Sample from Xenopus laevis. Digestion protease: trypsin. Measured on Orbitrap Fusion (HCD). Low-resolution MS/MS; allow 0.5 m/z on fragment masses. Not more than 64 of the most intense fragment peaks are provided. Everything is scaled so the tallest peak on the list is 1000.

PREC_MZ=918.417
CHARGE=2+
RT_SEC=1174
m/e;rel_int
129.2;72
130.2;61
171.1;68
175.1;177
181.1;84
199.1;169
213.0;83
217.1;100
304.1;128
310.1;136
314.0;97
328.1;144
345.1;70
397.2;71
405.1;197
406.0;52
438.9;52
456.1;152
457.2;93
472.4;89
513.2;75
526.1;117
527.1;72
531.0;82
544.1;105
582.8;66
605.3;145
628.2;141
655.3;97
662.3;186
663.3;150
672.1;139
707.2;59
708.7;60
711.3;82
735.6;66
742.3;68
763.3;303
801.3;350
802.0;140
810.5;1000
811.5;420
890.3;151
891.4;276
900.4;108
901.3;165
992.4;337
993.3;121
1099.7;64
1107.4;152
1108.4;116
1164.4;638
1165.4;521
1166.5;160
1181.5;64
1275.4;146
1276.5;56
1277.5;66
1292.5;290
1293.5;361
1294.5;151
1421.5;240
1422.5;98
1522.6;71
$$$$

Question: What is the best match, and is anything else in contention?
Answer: TDPTEQGDTQTGTVTER
Certainty: very high

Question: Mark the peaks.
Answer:
- y1 +R, 175.1
- y2 +E, 304.1
- y3 +T, 405.1
- y5 +TV, 605.3
- y6 +G, 662.3
- y7 +T, 763.3
- y8 +Q, 891.4
- y9 +T, 992.4
- y10 +D, 1107.4
- y11 +G, 1164.4
- y11++, 582.8
- y12 +Q, 1292.5
- y13 +E, 1421.5
- y14 +T, 1522.6
- y15++ +P, 810.5
- b2 +TD, 217.1
- b3 +P, 314.0
- b5 +TE, 544.1
- b6 +Q, 672.1
- y15-H2O++, 801.3
- b2-H2O, 199.1
- b4-H2O, 397.2
- b5-H2O, 526.1
- y13++ or b7-H2O, 711.3
- y3 M+1, 406.0
- y9 M+1, 993.3
- y10 M+1, 1108.4
- y11 M+1, 1165.4
- y13 M+1, 1422.5